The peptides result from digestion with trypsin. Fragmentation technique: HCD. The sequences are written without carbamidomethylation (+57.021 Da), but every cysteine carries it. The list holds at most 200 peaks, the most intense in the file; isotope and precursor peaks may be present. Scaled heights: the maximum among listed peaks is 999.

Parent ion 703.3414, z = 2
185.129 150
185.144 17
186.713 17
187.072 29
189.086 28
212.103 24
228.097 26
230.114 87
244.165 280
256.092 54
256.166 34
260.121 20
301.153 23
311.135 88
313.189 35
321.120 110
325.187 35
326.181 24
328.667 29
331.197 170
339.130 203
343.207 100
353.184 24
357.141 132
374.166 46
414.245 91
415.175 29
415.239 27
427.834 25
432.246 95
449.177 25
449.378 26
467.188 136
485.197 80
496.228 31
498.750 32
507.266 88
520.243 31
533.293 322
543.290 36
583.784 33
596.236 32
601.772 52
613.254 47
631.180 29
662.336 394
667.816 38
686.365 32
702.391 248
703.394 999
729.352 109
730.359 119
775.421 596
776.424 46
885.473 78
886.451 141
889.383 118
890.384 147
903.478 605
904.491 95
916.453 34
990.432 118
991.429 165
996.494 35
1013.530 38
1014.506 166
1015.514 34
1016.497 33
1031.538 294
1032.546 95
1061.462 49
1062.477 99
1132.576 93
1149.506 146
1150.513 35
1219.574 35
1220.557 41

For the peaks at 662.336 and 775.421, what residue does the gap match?
Here the gap is 113.085, a match for leucine or isoleucine (L/I) with its residue mass of 113.084.

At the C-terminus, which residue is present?
Lysine, i.e. K.

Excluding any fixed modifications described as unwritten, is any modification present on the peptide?
Yes. The peptide carries the following: deamidation on Q8.

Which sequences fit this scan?
EGSTQQLQ(+0.98)TTSPK
Posterior probability: 99%

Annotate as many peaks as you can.
ion	m/z
b(2)	187.072
int ST	189.086
int TQ-H2O	212.103
int TQ	230.114
y(2)	244.165
b(3)-H2O	256.092
y(3)-H2O	313.189
y(3)	331.197
b(4)-H2O	357.141
int GSTQ	374.166
y(4)	432.246
b(5)-H2O	485.197
y(9)-H2O++	507.266
y(5)	533.293
b(6)-H2O	613.254
y(6)	662.336
y(7)	775.421
y(7) 13C	776.424
y(8)-H2O	885.473
y(8)-NH3	886.451
y(8)	903.478
y(9)-H2O	1013.530
y(9)-NH3	1014.506
y(9)-NH3 13C	1015.514
y(9)	1031.538
y(9) 13C	1032.546
y(10)	1132.576

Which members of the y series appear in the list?
y2, y3, y4, y5, y6, y7, y8, y9 and y10.

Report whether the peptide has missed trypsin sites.
None.

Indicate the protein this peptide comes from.
RNA-binding protein 26 (RBM26, Q5T8P6), residues 606 to 618.